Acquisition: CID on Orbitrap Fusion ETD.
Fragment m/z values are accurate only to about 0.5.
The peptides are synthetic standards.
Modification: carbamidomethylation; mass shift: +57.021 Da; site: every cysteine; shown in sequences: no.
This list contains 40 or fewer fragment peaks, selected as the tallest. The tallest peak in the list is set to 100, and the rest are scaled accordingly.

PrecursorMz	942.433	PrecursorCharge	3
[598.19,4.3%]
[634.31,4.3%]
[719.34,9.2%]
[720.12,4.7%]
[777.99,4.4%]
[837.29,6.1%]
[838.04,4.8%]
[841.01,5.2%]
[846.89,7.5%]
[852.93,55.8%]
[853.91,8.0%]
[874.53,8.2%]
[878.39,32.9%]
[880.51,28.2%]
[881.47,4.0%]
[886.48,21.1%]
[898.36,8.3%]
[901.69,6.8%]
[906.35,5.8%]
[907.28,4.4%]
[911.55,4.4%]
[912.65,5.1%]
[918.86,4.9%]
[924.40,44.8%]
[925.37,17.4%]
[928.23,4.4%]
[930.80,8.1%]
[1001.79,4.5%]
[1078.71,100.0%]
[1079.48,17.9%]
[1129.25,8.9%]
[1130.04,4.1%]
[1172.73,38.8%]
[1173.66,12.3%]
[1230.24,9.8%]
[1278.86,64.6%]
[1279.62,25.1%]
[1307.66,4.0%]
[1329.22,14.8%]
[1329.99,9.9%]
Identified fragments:
y15++ 837.29
y16++ 901.69
y18++ 1001.79
y20++ 1078.71
y20+++ 719.34
y21++ 1129.25
y22++ 1172.73
y23++ 1230.24
y24++ 1278.86
y24+++ 852.93
y25++ 1329.22
y25+++ 886.48
y26+++ 918.86
Leading candidate: APTPDSTPGLSQGGETCQQGCPGRNPR
Confidence: strong, 90%
Alternative assignments: n/a
Modified residues: only the fixed ones; Theoretical neutral mass: 2824.2617 Da; Matched intensity: 54%; Bonds covered: 10 of 26; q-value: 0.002; Neutral mass: 2824.277 Da; Peptide ends: one end was not made by the enzyme; Order taken from the database: P8-G9, L10-S11, G13-R27